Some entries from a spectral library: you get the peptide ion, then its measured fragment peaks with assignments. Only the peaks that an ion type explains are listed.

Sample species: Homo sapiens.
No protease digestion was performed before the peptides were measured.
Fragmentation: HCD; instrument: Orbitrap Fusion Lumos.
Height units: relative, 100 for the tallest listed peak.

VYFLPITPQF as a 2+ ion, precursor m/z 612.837
120.081 21 imm. F
136.075 20 imm. Y
166.086 26 y1
235.144 36 a2
263.139 100 b2
277.119 14 y2-17
294.180 18 PIT-18 internal
312.192 29 PIT internal
391.198 92 y3
410.206 60 b3
492.245 33 y4
702.382 27 y6
Probability correct: 99%

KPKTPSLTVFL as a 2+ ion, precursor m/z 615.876
120.081 71 imm. F
132.102 14 y1
173.129 9 SL-28 internal
201.123 14 SL internal
226.155 11 b2
247.144 11 VF internal
279.170 83 y2
314.207 11 LTV internal
418.255 14 b8-18^2
427.261 19 b8^2
467.788 26 b9-18^2
476.795 38 b9^2
541.325 9 b10-18^2
752.468 11 b7
835.502 16 b8-18
853.512 21 b8
934.577 17 b9-18
952.582 100 b9
1102.646 7 y10
Probability correct: 99%

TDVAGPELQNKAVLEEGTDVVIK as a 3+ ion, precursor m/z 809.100
129.102 28 y1-18
147.113 15 y1
189.087 18 a2
217.082 86 b2
260.197 31 y2
284.123 12 GPE internal
316.150 78 b3
359.265 18 y3
387.187 20 b4
458.334 19 y4
468.245 12 PELQ internal
731.430 53 y7
860.473 54 y8
878.497 16 y16^2
971.505 13 y9-18
989.515 67 y9
991.544 60 y18^2
1011.549 13 y19-17^2
1020.055 100 y19^2
1055.574 73 y20^2
1102.598 89 y10
1105.110 15 y21^2
1201.669 33 y11
1224.621 18 b12
1272.706 32 y12
1323.691 19 b13
1514.843 13 y14
Probability correct: 99%

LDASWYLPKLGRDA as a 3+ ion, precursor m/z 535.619
136.076 12 imm. Y
159.092 16 imm. W
201.123 20 a2
229.118 31 b2
274.119 7 SW internal
350.151 5 WY internal
378.722 10 y7^2
437.181 7 SWY internal
508.220 5 ASWY internal
516.796 8 y9^2
531.289 6 y5
609.835 14 y10^2
653.351 19 y11^2
680.363 13 y12-17^2
688.870 34 y12^2
746.384 41 y13^2
756.436 100 y7
869.519 23 y8
1032.584 20 y9
Probability correct: 99%